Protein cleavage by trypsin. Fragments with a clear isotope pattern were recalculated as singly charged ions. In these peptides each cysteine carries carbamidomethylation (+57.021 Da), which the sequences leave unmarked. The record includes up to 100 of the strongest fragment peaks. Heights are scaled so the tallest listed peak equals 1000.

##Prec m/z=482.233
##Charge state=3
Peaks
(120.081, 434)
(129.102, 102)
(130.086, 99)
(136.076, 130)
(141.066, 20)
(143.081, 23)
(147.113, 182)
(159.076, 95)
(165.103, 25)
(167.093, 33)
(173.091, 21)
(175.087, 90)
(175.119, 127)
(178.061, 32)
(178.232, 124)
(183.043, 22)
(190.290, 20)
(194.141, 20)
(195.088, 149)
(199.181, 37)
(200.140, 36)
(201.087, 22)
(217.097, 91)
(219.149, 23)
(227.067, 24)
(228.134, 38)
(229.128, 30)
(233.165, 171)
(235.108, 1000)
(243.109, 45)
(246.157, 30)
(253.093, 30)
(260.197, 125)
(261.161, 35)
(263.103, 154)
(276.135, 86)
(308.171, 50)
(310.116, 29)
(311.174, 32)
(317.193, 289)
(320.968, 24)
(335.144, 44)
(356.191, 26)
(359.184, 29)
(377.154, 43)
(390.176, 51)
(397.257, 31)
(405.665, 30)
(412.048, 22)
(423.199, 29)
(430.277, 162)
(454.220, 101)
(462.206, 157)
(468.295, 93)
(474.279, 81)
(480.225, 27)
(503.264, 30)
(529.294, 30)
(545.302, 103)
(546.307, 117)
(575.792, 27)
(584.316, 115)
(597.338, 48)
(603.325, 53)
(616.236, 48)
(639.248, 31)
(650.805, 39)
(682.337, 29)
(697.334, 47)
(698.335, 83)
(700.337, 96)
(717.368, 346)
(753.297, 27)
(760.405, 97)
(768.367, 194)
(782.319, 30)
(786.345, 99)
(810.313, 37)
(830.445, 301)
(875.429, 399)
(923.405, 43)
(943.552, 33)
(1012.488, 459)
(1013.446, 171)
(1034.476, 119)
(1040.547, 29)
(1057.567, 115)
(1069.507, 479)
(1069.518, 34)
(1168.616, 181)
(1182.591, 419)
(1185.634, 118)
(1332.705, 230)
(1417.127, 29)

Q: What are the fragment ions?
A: y1 +K at 147.113; y2 +I at 260.197; y3 +H at 397.257; y4 +A at 468.295; y5 +E at 597.338; y6 +Y at 760.405; y7 +D at 875.429; y8 +H at 1012.488; y9 +G at 1069.507; y10 +L at 1182.591; b2 +DF at 263.103; y1-H2O at 129.102; y1-NH3 at 130.086; a2 at 235.108; int. GH-CO at 167.093; int. EA-CO at 173.091; int. GH at 195.088; int. EA at 201.087; int. FL-CO at 233.165; int. HD at 253.093; int. FL at 261.161; int. LGH at 308.171; int. GHD at 310.116; int. LGHD at 423.199; immonium F at 120.081; immonium Y at 136.076

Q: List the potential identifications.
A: DFLGHDYEAHIK
Probability: 99%
Lower-ranked matches: none

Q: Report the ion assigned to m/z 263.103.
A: It is b2 at m/z 263.103: the first 2 residues (DF), charge 1+.

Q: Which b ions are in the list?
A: b2.

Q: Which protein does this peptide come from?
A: Cell growth-regulating nucleolar protein (LOC113495297, A0A7E5VN62, Trichoplusia ni), residues 41 to 52.